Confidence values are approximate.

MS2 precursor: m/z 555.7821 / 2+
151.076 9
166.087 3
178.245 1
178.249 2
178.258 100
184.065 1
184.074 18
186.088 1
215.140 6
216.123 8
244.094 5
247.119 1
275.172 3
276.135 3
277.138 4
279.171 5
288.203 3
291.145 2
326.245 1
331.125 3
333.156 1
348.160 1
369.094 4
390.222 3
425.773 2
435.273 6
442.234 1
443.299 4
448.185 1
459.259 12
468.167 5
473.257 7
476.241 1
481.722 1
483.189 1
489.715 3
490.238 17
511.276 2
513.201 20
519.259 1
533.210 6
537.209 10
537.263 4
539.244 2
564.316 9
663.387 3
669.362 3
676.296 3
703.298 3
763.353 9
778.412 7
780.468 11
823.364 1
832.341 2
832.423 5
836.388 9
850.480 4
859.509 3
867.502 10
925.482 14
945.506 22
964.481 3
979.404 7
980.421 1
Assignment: GQFDVEFRL
Conf.: 99%
Mods: none; Error: -0.8 ppm; Explained intensity: 16%; Bond coverage: 7 of 8; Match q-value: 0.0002; Organism: Homo sapiens; Neutral mass: 1109.550 Da; Stretches of unproven order: G1-Q2
Peak annotations: 186.088 b2, 288.203 y2, 333.156 b3, 435.273 y3, 448.185 b4, 481.722 b8-NH3++, 490.238 b8++, 564.316 y4, 663.387 y5, 676.296 b6, 778.412 y6, 823.364 b7, 925.482 y7
Probably co-isolated: NESPLKYLF (2+, m/z 555.80): 166.087 y1, 244.094 b2, 279.171 y2, 331.125 b3, 442.234 y3, 669.362 b6, 780.468 y6, 832.423 b7, 867.502 y7, 945.506 b8

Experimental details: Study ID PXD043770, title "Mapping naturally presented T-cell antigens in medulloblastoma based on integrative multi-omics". Taxon: Homo sapiens. Conditions of this sample: material: brain tumor tissue; clinical group: medulloblastoma; extract: HLA class I immunoprecipitation (W6/32). Take into account that no protease digestion was applied to these peptides. MS/MS on Orbitrap Fusion Lumos, fragmentation by CID.